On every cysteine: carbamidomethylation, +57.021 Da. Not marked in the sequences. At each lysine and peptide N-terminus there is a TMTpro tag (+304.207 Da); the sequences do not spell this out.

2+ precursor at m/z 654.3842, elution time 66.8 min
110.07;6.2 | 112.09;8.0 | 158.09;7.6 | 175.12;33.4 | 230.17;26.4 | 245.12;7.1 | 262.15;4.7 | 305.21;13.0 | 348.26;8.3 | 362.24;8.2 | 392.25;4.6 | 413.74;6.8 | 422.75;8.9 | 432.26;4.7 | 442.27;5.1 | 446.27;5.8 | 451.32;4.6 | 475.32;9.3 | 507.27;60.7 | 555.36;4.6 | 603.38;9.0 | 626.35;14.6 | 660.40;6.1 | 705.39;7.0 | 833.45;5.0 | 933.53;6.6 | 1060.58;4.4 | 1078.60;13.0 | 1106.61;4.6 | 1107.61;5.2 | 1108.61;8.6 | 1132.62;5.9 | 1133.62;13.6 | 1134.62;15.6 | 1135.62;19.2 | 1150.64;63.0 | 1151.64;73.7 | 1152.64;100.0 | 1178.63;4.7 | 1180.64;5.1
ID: GLQGTTALSR (almost certain, 99%)
Formula: C49[13C]7H99N15[15N]2O18
Precursor error: +0.7 ppm
Cleavages seen: 8 of 9
Protein's organism: Homo sapiens
Peaks accounted for:
- 112.09: R-NH3 immonium
- 158.09: y1-NH3
- 175.12: y1
- 245.12: y2-NH3
- 262.15: y2
- 305.21: tag ion
- 362.24: b1
- 446.27: y4
- 475.32: b2
- 603.38: b3
- 660.40: b4
- 705.39: y7
- 833.45: y8
- 933.53: b7

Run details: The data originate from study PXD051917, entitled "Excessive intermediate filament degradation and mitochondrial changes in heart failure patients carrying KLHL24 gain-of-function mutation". Taxon: Homo sapiens. Proteins were digested with trypsin. MS2 spectra: HCD, acquired on Orbitrap Exploris 480.